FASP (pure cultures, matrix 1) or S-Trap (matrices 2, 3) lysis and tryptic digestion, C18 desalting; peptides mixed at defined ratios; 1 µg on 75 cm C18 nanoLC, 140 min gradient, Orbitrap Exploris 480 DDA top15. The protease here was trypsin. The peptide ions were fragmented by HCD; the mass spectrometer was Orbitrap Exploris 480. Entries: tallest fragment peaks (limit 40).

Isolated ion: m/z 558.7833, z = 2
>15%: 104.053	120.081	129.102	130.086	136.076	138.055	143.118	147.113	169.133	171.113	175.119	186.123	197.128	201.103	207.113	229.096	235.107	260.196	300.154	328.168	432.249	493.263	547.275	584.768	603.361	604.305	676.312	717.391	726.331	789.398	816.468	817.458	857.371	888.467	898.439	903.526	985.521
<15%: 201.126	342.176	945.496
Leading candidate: MPVIEDGDLK, 0.99
Mods: none
Molecular formula: C48H81N11O17S
Precursor mass error: -1.1 ppm
Share of listed intensity explained: 60%
Backbone bonds with an ion: 8 of 9
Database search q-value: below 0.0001
Residues the ladder does not order: G7-D8
Fragment ions: 104.05 is immonium M, 129.10 is y1-H2O, 130.09 is y1-NH3, 147.11 is y1, 169.13 is int. PV-CO, 197.13 is int. PV, 201.10 is a2, 260.20 is y2, 328.17 is b3, 432.25 is y4, 493.26 is y9(2+), 547.28 is y5, 676.31 is y6, 789.40 is y7, 857.37 is b8, 888.47 is y8, 985.52 is y9
Likely also present: AVEVIGDISGR, 2+, precursor 558.31. Ions: 171.11 is b2, 175.12 is y1, 300.15 is b3, 604.31 is y6, 717.39 is y7, 945.50 is y9